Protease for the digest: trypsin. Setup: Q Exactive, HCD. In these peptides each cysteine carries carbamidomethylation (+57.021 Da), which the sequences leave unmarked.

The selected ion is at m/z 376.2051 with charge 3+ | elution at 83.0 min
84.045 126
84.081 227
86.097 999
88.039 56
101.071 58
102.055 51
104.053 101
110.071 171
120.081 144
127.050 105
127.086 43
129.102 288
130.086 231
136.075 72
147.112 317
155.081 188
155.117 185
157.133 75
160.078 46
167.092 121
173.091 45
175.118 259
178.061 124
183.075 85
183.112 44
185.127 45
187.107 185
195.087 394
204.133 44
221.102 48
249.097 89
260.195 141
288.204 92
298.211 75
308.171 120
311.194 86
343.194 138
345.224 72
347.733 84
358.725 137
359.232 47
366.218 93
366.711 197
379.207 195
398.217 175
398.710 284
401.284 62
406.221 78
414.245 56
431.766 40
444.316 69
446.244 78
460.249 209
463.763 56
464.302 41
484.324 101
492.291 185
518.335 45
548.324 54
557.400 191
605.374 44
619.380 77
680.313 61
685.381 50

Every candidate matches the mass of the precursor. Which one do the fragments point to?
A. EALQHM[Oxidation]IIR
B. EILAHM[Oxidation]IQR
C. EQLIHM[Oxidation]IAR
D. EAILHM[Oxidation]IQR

Answer: A (EALQHM[Oxidation]IIR). How many b and y ions does each candidate match? 7 for A, 1 for B, 1 for C and 2 for D.

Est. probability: 0.99
Annotated peaks: 175.12: y1, 288.20: y2, 401.28: y3, 548.32: y4, 685.38: y5, 343.19: y5^2, 463.76: y7^2, 484.32: y4-CH4SO, 311.19: y5-CH4SO^2, 398.71: y6-NH3^2, 431.77: y7-CH4SO^2, 183.08: b2-H2O, 102.06: a1, 173.09: a2, 84.05: imm. E-H2O, 86.10: imm. L/I, 101.07: imm. Q, 104.05: imm. M, 110.07: imm. H
Further peaks fit a co-eluting peptide: GHLAILK (2+, m/z 376.24): 147.11: y1, 195.09: b2, 260.20: y2, 308.17: b3, 379.21: b4, 444.32: y4, 492.29: b5, 557.40: y5, 605.37: b6